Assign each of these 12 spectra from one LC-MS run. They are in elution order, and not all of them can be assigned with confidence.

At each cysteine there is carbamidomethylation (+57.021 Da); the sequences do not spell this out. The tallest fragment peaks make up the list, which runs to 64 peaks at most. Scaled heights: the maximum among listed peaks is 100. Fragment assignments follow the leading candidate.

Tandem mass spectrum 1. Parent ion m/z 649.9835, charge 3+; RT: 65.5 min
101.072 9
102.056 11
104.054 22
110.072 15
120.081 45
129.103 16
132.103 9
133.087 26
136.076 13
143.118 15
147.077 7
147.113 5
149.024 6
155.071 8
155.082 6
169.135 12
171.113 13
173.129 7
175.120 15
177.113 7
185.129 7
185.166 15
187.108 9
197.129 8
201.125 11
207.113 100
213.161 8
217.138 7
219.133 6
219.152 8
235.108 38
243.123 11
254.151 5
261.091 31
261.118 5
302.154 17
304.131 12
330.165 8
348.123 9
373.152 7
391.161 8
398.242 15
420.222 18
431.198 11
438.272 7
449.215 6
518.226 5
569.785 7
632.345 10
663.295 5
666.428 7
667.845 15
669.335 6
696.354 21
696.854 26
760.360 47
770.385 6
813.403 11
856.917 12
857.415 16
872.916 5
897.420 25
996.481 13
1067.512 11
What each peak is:
y1 175.120
y4 420.222
y7 663.295
y8 760.360
y9 897.420
y9^2 449.215
y10 996.481
y11 1067.512
y12^2 569.785
y14^2 667.845
y15^2 696.354
y17^2 813.403
y18^2 856.917
b2 235.108
y5-NH3 518.226
b3-H2O 304.131
b4-H2O 391.161
b14-H2O^2 669.335
a2 207.113
int. VA-CO 143.118
int. GP 155.082
int. PV-CO 169.135
int. VA 171.113
int. PV 197.129
int. GPV 254.151
int. PVAAV 438.272
imm(H) 110.072
imm(F) 120.081
y15^2 13C 696.854
y18^2 13C 857.415
Match: SFSSFGPVAAVHPAGDSGTR isolated at M+1 - 99%
Theoretical neutral mass: 1945.9282 Da | Bond coverage: 12 of 19 | From protein: Fe2OG dioxygenase domain-containing protein (Mp_5g06530, A0AAF6BFL5) | Organism: Marchantia polymorpha

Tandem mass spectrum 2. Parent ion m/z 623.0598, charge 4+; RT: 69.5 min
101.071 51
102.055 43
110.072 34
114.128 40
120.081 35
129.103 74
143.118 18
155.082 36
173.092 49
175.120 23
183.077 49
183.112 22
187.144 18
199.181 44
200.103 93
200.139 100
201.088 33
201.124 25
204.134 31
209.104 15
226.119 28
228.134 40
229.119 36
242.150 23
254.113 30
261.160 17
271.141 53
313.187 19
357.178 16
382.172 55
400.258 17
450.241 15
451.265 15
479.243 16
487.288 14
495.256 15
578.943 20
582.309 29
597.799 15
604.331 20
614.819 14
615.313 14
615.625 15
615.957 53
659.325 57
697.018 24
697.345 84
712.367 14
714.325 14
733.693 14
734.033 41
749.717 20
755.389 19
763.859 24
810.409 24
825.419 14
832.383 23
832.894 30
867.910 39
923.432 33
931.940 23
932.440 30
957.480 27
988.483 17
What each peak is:
y1 175.120
y3 451.265
y4 582.309
y5 697.345
y6 825.419
y11^2 714.325
y12^2 763.859
y14^2 867.910
y14^3 578.943
y15^2 931.940
y16^2 988.483
y16^3 659.325
y17^3 697.018
b2 201.088
y15-NH3^2 923.432
b2-H2O 183.077
b3-H2O 254.113
b4-H2O 382.172
b5-H2O 495.256
a1 102.055
a2 173.092
int. AAQ 271.141
int. AQL 313.187
int. VQE 357.178
imm(Q) 101.071
imm(H) 110.072
y15^2 13C 932.440
Match: EAAQLIQAHVQESEEKDMYLR isolated at M+1 - 99%
Theoretical neutral mass: 2487.2064 Da | Bond coverage: 12 of 20

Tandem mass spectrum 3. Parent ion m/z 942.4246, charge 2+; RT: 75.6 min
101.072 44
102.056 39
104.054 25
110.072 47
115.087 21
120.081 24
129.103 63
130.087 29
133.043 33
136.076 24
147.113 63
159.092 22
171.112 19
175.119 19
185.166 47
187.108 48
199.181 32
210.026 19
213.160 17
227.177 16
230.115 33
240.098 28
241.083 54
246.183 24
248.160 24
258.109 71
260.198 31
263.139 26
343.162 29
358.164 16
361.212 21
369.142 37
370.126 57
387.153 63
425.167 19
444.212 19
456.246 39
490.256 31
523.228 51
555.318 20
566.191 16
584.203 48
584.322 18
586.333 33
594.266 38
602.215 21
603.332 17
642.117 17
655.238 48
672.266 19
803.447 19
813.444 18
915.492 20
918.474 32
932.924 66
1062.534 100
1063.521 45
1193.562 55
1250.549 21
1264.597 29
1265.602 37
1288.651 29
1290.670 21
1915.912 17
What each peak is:
y1 147.113
y2 246.183
y3 361.212
y4 490.256
y5 603.332
y7 803.447
y8 918.474
y10 1062.534
y11 1193.562
y12 1264.597
b2 258.109
b3 387.153
y1-H2O 129.103
y1-NH3 130.087
b2-H2O 240.098
b2-NH3 241.083
b3-H2O 369.142
b3-NH3 370.126
b5-NH3 602.215
b6-H2O 672.266
a1 101.072
a2 230.115
precursor-H2O^2 932.924
int. LED 358.164
imm(E) 102.056
imm(M) 104.054
y12 13C 1265.602
Match: QEEMTAMGSDLSLEDVK isolated at M+1 - 99%
Theoretical neutral mass: 1881.8336 Da | Bond coverage: 12 of 16 | From protein: H/ACA ribonucleoprotein complex non-core subunit NAF1 (AXG93_2255s1270, A0A176W7C2) | Organism: Marchantia polymorpha

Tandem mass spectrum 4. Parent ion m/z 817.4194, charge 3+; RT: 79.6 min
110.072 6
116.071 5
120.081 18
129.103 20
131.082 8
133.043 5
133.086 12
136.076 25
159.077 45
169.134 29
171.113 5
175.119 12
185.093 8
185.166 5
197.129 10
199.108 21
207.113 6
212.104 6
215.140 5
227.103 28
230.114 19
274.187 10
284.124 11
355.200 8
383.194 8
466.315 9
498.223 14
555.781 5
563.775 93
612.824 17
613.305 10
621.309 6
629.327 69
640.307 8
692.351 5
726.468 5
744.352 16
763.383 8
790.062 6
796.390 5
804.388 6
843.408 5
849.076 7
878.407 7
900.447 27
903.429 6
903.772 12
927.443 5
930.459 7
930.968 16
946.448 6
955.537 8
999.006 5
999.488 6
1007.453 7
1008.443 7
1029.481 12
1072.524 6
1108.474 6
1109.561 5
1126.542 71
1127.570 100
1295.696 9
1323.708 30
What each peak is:
y1 175.119
y2 274.187
y5 629.327
y6 744.352
y8 900.447
y9 1029.481
y10 1126.542
y10^2 563.775
y11^2 613.305
b4 466.315
b6 726.468
b8 955.537
b11^2 612.824
b12 1323.708
b10-NH3^2 555.781
int. PV-CO 169.134
int. PV 197.129
int. PE-CO 199.108
int. PE 227.103
int. PEG 284.124
int. VPEG 383.194
int. PEGVD 498.223
imm(F) 120.081
Match: RPIVFLNDGDPVPEGVDPEEVR isolated at M+1 - 99%
Theoretical neutral mass: 2448.2285 Da | Bond coverage: 11 of 21 | From protein: Protein MULTIPLE CHLOROPLAST DIVISION SITE 1 (AXG93_3242s1170, A0A176WJG0) | Organism: Marchantia polymorpha

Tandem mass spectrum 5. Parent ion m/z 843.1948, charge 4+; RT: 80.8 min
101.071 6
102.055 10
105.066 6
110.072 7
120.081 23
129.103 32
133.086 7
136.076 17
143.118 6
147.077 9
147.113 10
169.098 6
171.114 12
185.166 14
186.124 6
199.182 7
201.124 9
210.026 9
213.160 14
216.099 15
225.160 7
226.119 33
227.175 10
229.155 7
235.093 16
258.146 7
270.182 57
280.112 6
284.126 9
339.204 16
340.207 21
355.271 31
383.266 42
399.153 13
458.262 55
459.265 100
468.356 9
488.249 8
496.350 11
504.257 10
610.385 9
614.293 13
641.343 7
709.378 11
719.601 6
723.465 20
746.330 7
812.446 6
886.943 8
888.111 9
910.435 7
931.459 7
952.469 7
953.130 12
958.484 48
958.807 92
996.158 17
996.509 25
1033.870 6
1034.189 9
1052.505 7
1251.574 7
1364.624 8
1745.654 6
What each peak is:
y1 147.113
y10^2 504.257
y12 1251.574
y18^2 931.459
y28^3 958.484
y29^3 996.158
y30^3 1033.870
b2 171.114
b3 270.182
b4 383.266
b5 496.350
y1-H2O 129.103
y2-H2O 258.146
a2 143.118
a4 355.271
a5 468.356
imm(E) 102.055
Match: LGVILPDSSLNGVKNPTEAVLEDGSKTESAAEK isolated at M+1 - 80%; LGVILPDSSLN[Deamidated]GVKNPTEAVLEDGSKTESAAEK - 5%
Either deamidation, or the instrument picked a heavier isotope.

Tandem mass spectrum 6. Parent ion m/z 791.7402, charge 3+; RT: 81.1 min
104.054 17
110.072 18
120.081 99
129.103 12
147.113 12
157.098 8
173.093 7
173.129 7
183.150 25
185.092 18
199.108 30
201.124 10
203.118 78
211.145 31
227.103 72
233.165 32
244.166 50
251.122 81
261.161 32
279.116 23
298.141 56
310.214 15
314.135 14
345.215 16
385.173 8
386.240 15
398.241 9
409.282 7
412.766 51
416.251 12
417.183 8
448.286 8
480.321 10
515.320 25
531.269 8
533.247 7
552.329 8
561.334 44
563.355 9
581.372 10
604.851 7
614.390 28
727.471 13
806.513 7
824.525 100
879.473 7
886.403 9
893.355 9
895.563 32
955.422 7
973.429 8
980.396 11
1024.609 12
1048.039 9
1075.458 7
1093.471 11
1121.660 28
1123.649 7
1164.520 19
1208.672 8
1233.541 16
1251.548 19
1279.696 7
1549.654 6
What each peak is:
y1 147.113
y2 244.166
y3 345.215
y4 416.251
y5 515.320
y6 614.390
y7 727.471
y8 824.525
y8^2 412.766
y9 895.563
y9^2 448.286
y10 1024.609
y11 1121.660
y11^2 561.334
y12^2 604.851
b2 279.116
b7 893.355
b8 980.396
b9 1093.471
b10 1164.520
b11 1251.548
y1-H2O 129.103
y4-H2O 398.241
y8-H2O 806.513
y11-H2O^2 552.329
b11-H2O 1233.541
a2 251.122
int. SP-CO 157.098
int. AT 173.093
int. SI-CO 173.129
int. PL-CO 183.150
int. SP 185.092
int. TP 199.108
int. SI 201.124
int. PL 211.145
int. PE 227.103
int. PEA 298.141
int. PLV 310.214
int. SPE 314.135
int. ASPE 385.173
int. PLVV 409.282
int. PLVVA 480.321
imm(M) 104.054
imm(H) 110.072
imm(F) 120.081
Match: FMNDTFHSIASPEAPLVVATPK isolated at M+1 - 99%
Theoretical neutral mass: 2371.1882 Da | Bond coverage: 16 of 21 | From protein: Uncharacterized protein (AXG93_3253s1090, A0A176WQE4) | Organism: Marchantia polymorpha

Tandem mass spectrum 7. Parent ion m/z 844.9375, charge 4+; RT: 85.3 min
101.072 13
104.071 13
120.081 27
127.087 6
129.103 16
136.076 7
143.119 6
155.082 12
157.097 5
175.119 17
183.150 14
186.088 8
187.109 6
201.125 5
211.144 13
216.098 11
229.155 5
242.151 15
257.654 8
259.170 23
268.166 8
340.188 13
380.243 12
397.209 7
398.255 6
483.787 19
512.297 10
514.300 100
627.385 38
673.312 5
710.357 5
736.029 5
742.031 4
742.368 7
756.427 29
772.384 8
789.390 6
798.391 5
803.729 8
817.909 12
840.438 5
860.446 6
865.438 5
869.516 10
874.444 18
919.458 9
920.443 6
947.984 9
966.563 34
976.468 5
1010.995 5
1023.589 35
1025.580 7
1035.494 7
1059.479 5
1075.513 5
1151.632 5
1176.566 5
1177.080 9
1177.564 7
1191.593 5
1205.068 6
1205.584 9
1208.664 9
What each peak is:
y1 175.119
y4 514.300
y4^2 257.654
y5 627.385
y6 756.427
y7 869.516
y8 966.563
y8^2 483.787
y9 1023.589
y9^2 512.297
y10 1151.632
y11 1208.664
b2 157.097
b7 673.312
b8 772.384
b9 919.458
b14^2 710.357
b16^2 789.390
b17^2 817.909
b18^2 874.444
b19^2 947.984
b23^3 742.031
b24^2 1176.566
b25^3 803.729
b18-H2O^2 865.438
b21-H2O^2 1010.995
b22-NH3^2 1075.513
a2 129.103
int. GP-CO 127.087
int. GP 155.082
int. PL-CO 183.150
int. QG 186.088
int. VS 187.109
int. TV 201.125
int. PL 211.144
int. SQ 216.098
int. AGI 242.151
int. GPL 268.166
int. PLE 340.188
int. GPLE 397.209
imm(Q) 101.072
imm(F) 120.081
b23^3 13C 742.368
Match: VGGESKDVFKDGTVSAGIFGSQGQGPLEIPLER isolated at M+2 - 95%
Theoretical neutral mass: 3373.7154 Da | Bond coverage: 18 of 32 | From protein: C2H2-type domain-containing protein (AXG93_2294s1380, A0A176WEI8) | Organism: Marchantia polymorpha

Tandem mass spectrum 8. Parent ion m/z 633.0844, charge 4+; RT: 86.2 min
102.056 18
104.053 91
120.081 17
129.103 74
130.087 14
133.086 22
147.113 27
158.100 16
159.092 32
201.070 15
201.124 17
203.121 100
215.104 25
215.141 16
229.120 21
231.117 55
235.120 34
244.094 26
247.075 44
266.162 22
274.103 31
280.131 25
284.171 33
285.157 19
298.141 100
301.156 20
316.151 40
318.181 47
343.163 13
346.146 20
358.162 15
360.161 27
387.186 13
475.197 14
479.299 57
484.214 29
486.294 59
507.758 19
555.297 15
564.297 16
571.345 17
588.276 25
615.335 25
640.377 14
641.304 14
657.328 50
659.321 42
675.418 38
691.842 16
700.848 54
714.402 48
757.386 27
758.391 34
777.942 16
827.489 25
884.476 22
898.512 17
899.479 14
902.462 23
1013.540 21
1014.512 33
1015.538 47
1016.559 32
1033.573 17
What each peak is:
y1 147.113
y2 284.171
y5 640.377
y7 899.479
y8 1014.512
y8^2 507.758
y9^2 564.297
y11^2 657.328
y12^2 700.848
y13^2 757.386
b2 247.075
b3 346.146
b8 902.462
b9 1015.538
y1-H2O 129.103
y1-NH3 130.087
y2-H2O 266.162
y12-H2O^2 691.842
b5-H2O 555.297
int. SGE 274.103
int. EID 358.162
int. LSGE 387.186
imm(E) 102.056
imm(M) 104.053
Match: MDVVKVETLLSGEIDCVDLKHK isolated at M+1 - 99%
Theoretical neutral mass: 2527.3026 Da | Bond coverage: 12 of 21 | From protein: Serine decarboxylase (AXG93_1420s1010, A0A176VWP5) | Organism: Marchantia polymorpha

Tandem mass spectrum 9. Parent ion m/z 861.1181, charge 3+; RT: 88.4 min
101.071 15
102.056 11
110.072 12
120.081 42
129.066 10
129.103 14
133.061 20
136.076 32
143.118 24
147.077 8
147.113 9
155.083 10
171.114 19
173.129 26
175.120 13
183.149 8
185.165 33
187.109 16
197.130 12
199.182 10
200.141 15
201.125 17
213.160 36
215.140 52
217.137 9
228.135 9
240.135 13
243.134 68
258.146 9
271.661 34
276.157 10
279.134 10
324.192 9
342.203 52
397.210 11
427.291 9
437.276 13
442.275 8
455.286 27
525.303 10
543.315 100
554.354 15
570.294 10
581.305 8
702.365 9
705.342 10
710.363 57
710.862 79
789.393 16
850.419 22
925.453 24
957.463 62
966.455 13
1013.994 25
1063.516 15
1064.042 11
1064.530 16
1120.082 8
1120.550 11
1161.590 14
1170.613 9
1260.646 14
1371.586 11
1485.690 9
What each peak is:
y1 147.113
y2 276.157
y5 543.315
y17^2 957.463
y18^2 1013.994
y20^2 1120.082
b2 243.134
b3 342.203
b4 455.286
b5 554.354
y1-H2O 129.103
y2-H2O 258.146
y5-H2O 525.303
b3-H2O 324.192
b4-H2O 437.276
a1 102.056
a2 215.140
a4 427.291
int. PGIE 397.210
imm(H) 110.072
Match: ELVIVLPNCLSDHM[Oxidation]TSLVPGIEK isolated at M+1 - 90%
Theoretical neutral mass: 2579.3339 Da | Bond coverage: 8 of 22

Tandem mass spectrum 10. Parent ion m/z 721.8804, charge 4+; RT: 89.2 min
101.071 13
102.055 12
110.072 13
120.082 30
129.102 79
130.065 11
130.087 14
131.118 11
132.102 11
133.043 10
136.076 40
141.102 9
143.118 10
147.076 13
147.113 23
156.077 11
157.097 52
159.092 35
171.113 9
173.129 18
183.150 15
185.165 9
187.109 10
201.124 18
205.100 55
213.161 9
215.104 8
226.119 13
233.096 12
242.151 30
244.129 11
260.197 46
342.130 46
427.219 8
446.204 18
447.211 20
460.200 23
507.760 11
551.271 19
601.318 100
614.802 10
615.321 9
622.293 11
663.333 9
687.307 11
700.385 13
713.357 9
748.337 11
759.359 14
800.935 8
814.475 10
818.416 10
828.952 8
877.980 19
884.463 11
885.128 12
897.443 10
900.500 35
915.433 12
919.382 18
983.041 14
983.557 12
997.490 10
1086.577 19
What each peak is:
y1 147.113
y2 260.197
y5 601.318
y6 700.385
y8 900.500
y9 1086.577
y15^2 877.980
y17^2 983.041
y22^3 884.463
b2 233.096
b5 622.293
b6 759.359
b7 919.382
b7^2 460.200
b10^2 614.802
y1-H2O 129.102
y1-NH3 130.087
a2 205.100
int. SL-CO 173.129
int. IV-CO 185.165
int. SL 201.124
int. IV 213.161
int. DK 244.129
int. PED 342.130
imm(E) 102.055
imm(H) 110.072
imm(F) 120.082
imm(C(cam)) 133.043
imm(W) 159.092
Match: TMNKFHCPIVNVDKLWSLVPEDIK isolated at M+1 - 99%
Theoretical neutral mass: 2882.4823 Da | Bond coverage: 12 of 23

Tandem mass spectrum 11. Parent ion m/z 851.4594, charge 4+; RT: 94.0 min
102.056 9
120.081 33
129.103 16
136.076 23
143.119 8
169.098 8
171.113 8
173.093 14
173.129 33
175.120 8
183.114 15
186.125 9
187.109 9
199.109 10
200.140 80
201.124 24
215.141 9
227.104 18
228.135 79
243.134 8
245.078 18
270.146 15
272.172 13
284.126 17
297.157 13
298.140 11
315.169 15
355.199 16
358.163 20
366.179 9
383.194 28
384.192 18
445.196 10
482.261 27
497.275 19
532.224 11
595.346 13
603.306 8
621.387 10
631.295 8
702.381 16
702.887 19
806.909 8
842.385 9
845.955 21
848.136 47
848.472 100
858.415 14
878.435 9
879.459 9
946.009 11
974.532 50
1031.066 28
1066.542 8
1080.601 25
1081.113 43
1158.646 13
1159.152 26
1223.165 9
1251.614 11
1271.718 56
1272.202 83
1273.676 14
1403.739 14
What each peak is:
y1 175.120
y2 272.172
y5 621.387
y7 879.459
y12 1403.739
y12^2 702.381
y15^2 845.955
y17^2 946.009
y18^2 974.532
y19^2 1031.066
y20^2 1080.601
y22^2 1158.646
y23^2 1223.165
y24^2 1271.718
y24^3 848.136
b2 228.135
b3 315.169
b8 858.415
b3-H2O 297.157
b3-NH3 298.140
b4-H2O 384.192
b5-H2O 497.275
a2 200.140
int. IG-CO 143.119
int. IG 171.113
int. LS-CO 173.129
int. LS-H2O 183.114
int. PE-CO 199.109
int. LS 201.124
int. PE 227.104
int. LE 243.134
int. ED 245.078
int. PKE 355.199
int. VPEG 383.194
int. PEGVV 482.261
int. PEGVVI 595.346
imm(E) 102.056
y12^2 13C 702.887
y24^3 13C 848.472
y22^2 13C 1159.152
Match: NLSSLEDVPEGVVIGSISSLPKEAVEEHVLPR isolated at M+3 - 90%
Theoretical neutral mass: 3398.7933 Da | Bond coverage: 15 of 31

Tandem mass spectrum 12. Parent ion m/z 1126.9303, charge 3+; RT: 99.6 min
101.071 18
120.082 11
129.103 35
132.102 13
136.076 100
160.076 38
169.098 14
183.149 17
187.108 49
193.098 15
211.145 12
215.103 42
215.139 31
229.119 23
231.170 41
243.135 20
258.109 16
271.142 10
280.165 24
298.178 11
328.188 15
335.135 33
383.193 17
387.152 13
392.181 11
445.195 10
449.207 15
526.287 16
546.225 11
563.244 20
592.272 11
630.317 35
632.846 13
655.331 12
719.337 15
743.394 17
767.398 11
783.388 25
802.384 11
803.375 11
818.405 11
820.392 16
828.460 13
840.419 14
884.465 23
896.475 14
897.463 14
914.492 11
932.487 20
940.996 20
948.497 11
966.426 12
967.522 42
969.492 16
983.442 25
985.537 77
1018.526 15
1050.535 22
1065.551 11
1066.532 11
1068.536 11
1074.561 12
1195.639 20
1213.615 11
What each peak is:
y1 132.102
y2 231.170
y10 1050.535
y11 1213.615
b2 243.135
b8 914.492
b9 985.537
b16^2 884.465
b17^2 940.996
y3-H2O 328.188
y9-NH3 932.487
b5-NH3^2 298.178
b8-H2O 896.475
b8-NH3 897.463
b9-H2O 967.522
b10-NH3 1065.551
b12-H2O^2 632.846
b19-NH3^2 1018.526
b20-H2O^2 1074.561
a2 215.139
int. AP 169.098
int. PL-CO 183.149
int. SV 187.108
int. PL 211.145
int. DV 215.103
int. VE 229.119
int. EQ 258.109
int. GVN 271.142
int. NGY 335.135
int. EEQ 387.152
int. YLD 392.181
int. SVEE 445.195
int. PLSVE 526.287
int. PLSVEE 655.331
imm(Q) 101.071
imm(Y) 136.076
Match: ELLKQSQSAPLSVEEQIATIYTGVNGYLDVL - 90%
Theoretical neutral mass: 3377.7606 Da | Bond coverage: 9 of 30

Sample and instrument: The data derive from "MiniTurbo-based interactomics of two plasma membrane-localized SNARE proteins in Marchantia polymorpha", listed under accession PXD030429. Sample origin: Marchantia polymorpha. Proteins were digested with trypsin. Fragmentation by HCD; spectra measured on Q Exactive.